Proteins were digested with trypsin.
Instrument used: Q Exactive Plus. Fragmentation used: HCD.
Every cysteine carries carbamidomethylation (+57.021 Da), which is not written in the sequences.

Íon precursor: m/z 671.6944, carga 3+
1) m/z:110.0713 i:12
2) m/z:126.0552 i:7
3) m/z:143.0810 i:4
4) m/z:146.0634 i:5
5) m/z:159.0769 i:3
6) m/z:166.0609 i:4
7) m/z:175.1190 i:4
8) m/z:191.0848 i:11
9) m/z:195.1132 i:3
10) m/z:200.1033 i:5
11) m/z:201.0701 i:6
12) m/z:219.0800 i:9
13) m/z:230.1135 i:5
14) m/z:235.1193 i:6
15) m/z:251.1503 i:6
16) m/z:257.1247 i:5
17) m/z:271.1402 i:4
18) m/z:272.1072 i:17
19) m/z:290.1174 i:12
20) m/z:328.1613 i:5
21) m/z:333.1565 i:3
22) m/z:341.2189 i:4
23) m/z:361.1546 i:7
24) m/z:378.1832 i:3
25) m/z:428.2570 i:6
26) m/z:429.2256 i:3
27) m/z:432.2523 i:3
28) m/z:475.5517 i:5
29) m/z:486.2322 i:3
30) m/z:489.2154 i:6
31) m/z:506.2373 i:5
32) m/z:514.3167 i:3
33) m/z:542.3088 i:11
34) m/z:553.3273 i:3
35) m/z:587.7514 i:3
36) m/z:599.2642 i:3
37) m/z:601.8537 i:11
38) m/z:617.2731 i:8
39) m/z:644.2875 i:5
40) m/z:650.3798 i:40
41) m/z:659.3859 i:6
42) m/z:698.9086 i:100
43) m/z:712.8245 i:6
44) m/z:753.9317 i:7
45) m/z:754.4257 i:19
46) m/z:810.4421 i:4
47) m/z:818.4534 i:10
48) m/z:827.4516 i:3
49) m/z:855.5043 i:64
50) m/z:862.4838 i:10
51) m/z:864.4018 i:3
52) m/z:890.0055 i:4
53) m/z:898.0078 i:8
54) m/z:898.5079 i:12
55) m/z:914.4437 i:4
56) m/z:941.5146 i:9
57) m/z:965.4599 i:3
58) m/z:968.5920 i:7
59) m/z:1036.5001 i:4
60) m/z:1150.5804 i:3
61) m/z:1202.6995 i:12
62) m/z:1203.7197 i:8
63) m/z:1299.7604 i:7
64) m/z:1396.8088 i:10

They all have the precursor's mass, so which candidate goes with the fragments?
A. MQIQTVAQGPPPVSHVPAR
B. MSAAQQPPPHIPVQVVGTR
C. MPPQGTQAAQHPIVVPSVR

B

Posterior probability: 0.99
Fragment annotation:
Imm-H 110.07
internal-AA 143.08
internal-SA 159.08
y1 175.12
a2 191.08
internal-PP 195.11
internal-AQ 200.10
b2-H2O 201.07
b2 219.08
internal-SAA 230.11
internal-PH 235.12
internal-HI 251.15
internal-QQ 257.12
internal-AAQ 271.14
b3-H2O 272.11
b3 290.12
internal-AQQ 328.16
b4 361.15
y8++ 428.26
internal-PPPH 429.23
y4 432.25
b5 489.22
internal-PPPHI 542.31
y10++ 553.33
b6-H2O 599.26
y11++ 601.85
b6 617.27
y12++ 650.38
y6 659.39
y13++ 698.91
y14-H2O++ 753.93
y14-NH3++ 754.43
y15-NH3++ 818.45
y8 855.50
y16++ 862.48
y17++ 898.01
y17++ 13C 898.51
y18++ 941.51
y9 968.59
y11 1202.70
y12 1299.76
y13 1396.81